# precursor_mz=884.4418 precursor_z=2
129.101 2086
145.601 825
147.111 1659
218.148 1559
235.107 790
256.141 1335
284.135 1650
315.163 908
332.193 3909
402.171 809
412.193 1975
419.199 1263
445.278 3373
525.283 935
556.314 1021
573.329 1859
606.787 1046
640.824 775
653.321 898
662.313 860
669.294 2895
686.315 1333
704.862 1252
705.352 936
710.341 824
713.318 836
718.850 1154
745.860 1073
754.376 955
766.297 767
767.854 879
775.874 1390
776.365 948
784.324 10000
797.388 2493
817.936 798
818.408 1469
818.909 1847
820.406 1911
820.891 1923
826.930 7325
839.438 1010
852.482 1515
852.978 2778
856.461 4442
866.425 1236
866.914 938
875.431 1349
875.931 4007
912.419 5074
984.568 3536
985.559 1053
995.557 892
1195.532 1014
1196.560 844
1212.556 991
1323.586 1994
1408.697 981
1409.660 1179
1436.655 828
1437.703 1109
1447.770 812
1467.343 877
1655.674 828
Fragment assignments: 129.101 -> y1-H2O, 147.111 -> y1, 218.148 -> y2, 235.107 -> a2, 315.163 -> y3-NH3, 332.193 -> y3, 402.171 -> b3-NH3, 419.199 -> b3, 445.278 -> y4, 525.283 -> int PWQL, 556.314 -> y5-NH3, 573.329 -> y5, 662.313 -> b10++, 669.294 -> b5, 710.341 -> b11-NH3++, 718.850 -> b11++, 775.874 -> b12++, 784.324 -> b6, 817.936 -> y13-H2O++, 818.408 -> y13-NH3++, 818.909 -> y13-NH3++ isotope, 826.930 -> y13++, 839.438 -> y7-NH3, 856.461 -> y7, 875.431 -> p-H2O++, 875.931 -> p-NH3++, 912.419 -> b7, 984.568 -> y8, 1195.532 -> b9, 1323.586 -> b10
Match: DFRSYDKPWQLNAK
Conf.: high, 99%
Chemical formula: C81H118N22O23 | Theoretical neutral mass: 1766.8740 Da | Precursor error: -2.8 ppm | Order not fixed by the main ion series: F2-R3, S4-Y5, P8-W9

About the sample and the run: The sample: run type: standard. Precursor fragmentation: HCD. Sample: chemically synthesised peptides.